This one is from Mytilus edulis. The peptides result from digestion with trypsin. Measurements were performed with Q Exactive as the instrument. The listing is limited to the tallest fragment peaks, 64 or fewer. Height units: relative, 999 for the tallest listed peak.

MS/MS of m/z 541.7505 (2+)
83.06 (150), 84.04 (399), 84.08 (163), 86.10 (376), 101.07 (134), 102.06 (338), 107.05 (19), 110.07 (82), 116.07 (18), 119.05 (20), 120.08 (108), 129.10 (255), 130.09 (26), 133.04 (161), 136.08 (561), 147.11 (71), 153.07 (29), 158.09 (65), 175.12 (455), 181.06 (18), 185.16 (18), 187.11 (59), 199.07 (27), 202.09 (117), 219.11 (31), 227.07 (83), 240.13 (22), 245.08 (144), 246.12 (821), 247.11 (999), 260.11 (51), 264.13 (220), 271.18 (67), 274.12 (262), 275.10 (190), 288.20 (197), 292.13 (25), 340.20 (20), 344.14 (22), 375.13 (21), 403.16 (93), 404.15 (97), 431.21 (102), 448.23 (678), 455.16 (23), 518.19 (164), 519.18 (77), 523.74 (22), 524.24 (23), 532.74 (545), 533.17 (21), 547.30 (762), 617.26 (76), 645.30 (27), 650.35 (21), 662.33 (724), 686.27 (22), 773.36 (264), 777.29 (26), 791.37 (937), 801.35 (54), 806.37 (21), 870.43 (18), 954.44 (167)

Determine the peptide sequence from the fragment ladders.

The precursor ion at m/z 541.7505 carries charge 2+, so its neutral mass is 1081.486 Da.

y ladder from the C-terminus, baseline water + proton = 19.018:
y1 175.12: +156.10 = R
y2 288.20: +113.08 = L/I
y3 448.23: +160.03 = C(+57.02)
y4 547.30: +99.07 = V
y5 662.33: +115.03 = D
y6 791.37: +129.04 = E
y7 954.44: +163.07 = Y
Subtracting the last y ion from MH+: 128.05 = Q

Result: QYEDVC[+57.0215]IR, 1081.486 Da (calculated). The steps do not tell L from I, so the letters chosen there are not shown by the ladders.

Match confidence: 99%
Fragment annotation: 84.04 (imm(E-H2O)), 86.10 (imm(L/I)), 101.07 (a1), 102.06 (imm(E)), 133.04 (imm(C(cam))), 136.08 (imm(Y)), 158.09 (y1-NH3), 175.12 (y1), 227.07 (int ED-H2O), 245.08 (int ED), 260.11 (int VC[+57.0215]), 264.13 (a2), 271.18 (y2-NH3), 274.12 (b2-H2O), 275.10 (b2-NH3), 288.20 (y2), 292.13 (b2), 344.14 (int EDV), 375.13 (int DVC[+57.0215]), 403.16 (b3-H2O), 404.15 (b3-NH3), 431.21 (y3-NH3), 448.23 (y3), 518.19 (b4-H2O), 519.18 (b4-NH3), 532.74 (prec-H2O++), 547.30 (y4), 617.26 (b5-H2O), 645.30 (y5-NH3), 662.33 (y5), 773.36 (y6-H2O), 777.29 (b6-H2O), 791.37 (y6), 954.44 (y7)